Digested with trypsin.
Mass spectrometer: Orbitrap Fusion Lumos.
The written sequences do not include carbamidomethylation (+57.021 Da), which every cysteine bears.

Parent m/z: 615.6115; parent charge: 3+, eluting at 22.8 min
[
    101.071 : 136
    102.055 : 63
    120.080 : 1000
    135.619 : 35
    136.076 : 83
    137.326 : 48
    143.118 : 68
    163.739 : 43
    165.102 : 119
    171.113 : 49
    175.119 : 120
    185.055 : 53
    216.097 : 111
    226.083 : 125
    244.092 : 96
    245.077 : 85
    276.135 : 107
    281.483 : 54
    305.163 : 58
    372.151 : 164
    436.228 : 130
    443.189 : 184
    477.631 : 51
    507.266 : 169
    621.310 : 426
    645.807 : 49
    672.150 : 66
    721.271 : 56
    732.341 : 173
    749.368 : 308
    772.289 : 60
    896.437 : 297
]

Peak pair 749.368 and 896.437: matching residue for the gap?
Observed 147.069, residue mass 147.068, matched to phenylalanine (F).

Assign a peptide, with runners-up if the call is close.
NEQAYDEVFQNANFR, secure, 99%

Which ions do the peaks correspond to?
Imm-Q: 101.071
Imm-E: 102.055
Imm-F: 120.080
Imm-Y: 136.076
y(1): 175.119
a(2): 216.097
b(2)-H2O: 226.083
b(2): 244.092
internal DE: 245.077
internal FQ: 276.135
y(2)-NH3: 305.163
b(3): 372.151
y(3): 436.228
b(4): 443.189
y(4): 507.266
y(5): 621.310
b(6): 721.271
y(6)-NH3: 732.341
y(6): 749.368
y(7): 896.437

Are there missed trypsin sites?
No missed sites.

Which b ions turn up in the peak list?
b2, b3, b4 and b6.